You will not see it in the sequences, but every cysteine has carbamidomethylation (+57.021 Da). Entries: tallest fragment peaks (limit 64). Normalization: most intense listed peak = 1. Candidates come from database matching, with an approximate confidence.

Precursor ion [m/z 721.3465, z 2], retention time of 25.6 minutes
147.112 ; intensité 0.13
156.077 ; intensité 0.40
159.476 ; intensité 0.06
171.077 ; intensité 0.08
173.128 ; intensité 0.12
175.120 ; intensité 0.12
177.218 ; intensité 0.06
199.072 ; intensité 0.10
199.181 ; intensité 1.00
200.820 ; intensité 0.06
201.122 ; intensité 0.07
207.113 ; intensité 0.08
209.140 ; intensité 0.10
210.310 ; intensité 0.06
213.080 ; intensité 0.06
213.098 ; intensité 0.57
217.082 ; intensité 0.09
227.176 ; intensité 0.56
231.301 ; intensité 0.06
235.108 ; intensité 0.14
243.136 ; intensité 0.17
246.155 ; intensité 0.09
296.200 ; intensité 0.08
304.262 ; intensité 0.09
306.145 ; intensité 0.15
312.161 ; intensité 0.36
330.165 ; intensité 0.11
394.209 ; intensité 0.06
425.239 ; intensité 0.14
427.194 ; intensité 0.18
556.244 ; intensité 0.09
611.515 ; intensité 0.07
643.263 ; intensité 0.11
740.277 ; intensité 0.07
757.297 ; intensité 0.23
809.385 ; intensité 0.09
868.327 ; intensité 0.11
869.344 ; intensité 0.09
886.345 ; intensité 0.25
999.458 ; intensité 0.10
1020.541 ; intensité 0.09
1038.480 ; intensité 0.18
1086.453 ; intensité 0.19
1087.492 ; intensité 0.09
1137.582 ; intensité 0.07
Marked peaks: [(199.181, "a2"), (213.098, "y2"), (227.176, "b2"), (156.077, "y1"), (312.161, "y3"), (886.345, "y8"), (757.297, "y7"), (1086.453, "y10"), (427.194, "y4"), (243.136, "int LE"), (425.239, "b4-H2O"), (173.128, "int SI-CO"), (868.327, "y8-H2O"), (330.165, "int LES"), (643.263, "y6"), (199.072, "int ES-H2O"), (999.458, "y9"), (556.244, "y5"), (869.344, "y8-NH3"), (217.082, "int ES"), (740.277, "y7-NH3"), (201.122, "int SI")]
Peptide candidates:
* LLESIENSEDVGH (0.99)
Calculated mass: 1440.6733 Da | Precursor error: +3.6 ppm | Explained intensity: 71% | Cleavages seen: 11 of 12 | Protein match: Ropporin-1-like protein (ROPN1L, Q96C74) | Measured neutral mass: 1440.678 Da | Order not fixed by the main ion series: none

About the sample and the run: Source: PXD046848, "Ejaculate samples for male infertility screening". The sample material stems from Homo sapiens. Conditions of this sample: material: spermatozoa; clinical group: healthy normozoospermic fertile. The proteins were cleaved with trypsin. Data were collected on Q Exactive HF.